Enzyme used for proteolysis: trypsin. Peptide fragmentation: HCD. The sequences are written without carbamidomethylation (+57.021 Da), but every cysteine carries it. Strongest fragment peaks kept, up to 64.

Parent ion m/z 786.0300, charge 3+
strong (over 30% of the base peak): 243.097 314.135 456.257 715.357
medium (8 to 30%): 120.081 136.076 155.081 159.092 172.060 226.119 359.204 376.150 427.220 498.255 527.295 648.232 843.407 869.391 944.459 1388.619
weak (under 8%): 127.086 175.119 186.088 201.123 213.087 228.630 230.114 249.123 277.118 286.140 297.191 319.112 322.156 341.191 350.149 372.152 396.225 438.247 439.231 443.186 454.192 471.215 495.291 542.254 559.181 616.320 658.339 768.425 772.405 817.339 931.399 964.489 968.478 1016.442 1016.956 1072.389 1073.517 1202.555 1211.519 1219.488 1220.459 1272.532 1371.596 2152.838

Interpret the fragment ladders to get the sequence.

Precursor at m/z 786.0300 and 3+, hence neutral mass 2355.068 Da.

y ladder (C-terminus first), start = water + proton (19.018):
y1 175.119: +156.101 = R
y3 359.204: +184.085 = perhaps P + S (order unknown)
y4 456.257: +97.053 = P
y5 527.295: +71.038 = A
y6 658.339: +131.044 = M
y7 715.357: +57.018 = G
y8 843.407: +128.050 = Q
y9 944.459: +101.052 = T
y10 1073.517: +129.058 = E
y11 1202.555: +129.038 = E
y12 1388.619: +186.064 = W
From: last y ion; to: whole peptide (MH+); difference: 967.46 = residues not identified by this step

b series, read from the N-terminus, beginning at a proton (1.007):
b? 172.060: +171.053 = perhaps G + N (order unknown)
b? 243.097: +71.037 = A
b? 314.135: +71.038 = A
b? 427.220: +113.085 = L/I
b? 498.255: +71.035 = A
b? 869.391: +371.136 = residues not identified by this step
b? 968.478: +99.087 = V

From these steps alone: [171.053]AALA[371.136]VWEETQGMAP[184.085]R. Any L could be I.

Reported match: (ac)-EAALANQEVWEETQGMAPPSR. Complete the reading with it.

171.053: (ac)-E, 171.053 by calculation
371.136: NQE, 371.144 by calculation
184.085: PS, 184.085 by calculation
Peptide mass: 2355.080 Da (calculated).

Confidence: fairly high
Labelled peaks:
159.092,immonium W
172.060,b1
175.119,y1
186.088,int(AN)
228.630,y4²⁺
230.114,int(TQ)
243.097,b2
286.140,a3
314.135,b3
341.191,y3-H2O
359.204,y3
372.152,int(NQE)
427.220,b4
438.247,y4-H2O
439.231,y4-NH3
443.186,int(ANQE)
456.257,y4
498.255,b5
527.295,y5
658.339,y6
715.357,y7
843.407,y8
869.391,b8
944.459,y9
968.478,b9
1073.517,y10
1202.555,y11
1371.596,y12-NH3
1388.619,y12